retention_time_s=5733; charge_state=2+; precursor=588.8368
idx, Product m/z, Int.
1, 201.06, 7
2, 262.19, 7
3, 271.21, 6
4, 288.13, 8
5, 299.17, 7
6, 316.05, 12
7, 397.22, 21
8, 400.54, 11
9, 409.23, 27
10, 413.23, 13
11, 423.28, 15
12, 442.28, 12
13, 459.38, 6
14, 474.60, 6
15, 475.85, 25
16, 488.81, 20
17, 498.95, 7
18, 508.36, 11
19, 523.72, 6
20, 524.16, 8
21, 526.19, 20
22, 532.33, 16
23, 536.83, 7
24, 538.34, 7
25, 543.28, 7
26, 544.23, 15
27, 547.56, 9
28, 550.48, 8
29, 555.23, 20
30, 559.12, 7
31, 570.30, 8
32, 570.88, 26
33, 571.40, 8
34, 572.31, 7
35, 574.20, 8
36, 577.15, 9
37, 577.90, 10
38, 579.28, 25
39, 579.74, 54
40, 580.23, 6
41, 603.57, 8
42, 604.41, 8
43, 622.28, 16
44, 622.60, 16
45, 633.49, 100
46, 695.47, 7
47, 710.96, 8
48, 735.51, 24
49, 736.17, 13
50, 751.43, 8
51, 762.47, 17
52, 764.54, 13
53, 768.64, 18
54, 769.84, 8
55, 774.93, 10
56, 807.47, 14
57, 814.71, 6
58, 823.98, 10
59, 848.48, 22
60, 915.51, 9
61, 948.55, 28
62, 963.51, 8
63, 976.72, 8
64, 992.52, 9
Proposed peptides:
* LSQLLNVFSR	almost certain
Mods: none; Matched intensity: 33%; Species: Prymnesium parvum
What each peak is: b2 = 201.06; y2 = 262.19; y3 = 409.23; b4 = 442.28; y8 2+ = 488.81; y4 = 508.36; y9 2+ = 532.33; b5-NH3 = 538.34; b5 = 555.23; p-H2O 2+ = 579.74; y5-H2O = 604.41; y5 = 622.28; y6 = 735.51; b7-NH3 = 751.43; b7 = 768.64; b7 13C = 769.84; y7 = 848.48; b8 = 915.51; y8 = 976.72

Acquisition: Derived from Prymnesium parvum. Experimental condition: strain: 12B1; material: lyophilized cell pellet; extract: tryptic peptides (urea/SDS lysate). Digest: trypsin. Run on Orbitrap Fusion, fragmented with CID. Fragment masses are of low resolution, good to about 0.5 m/z.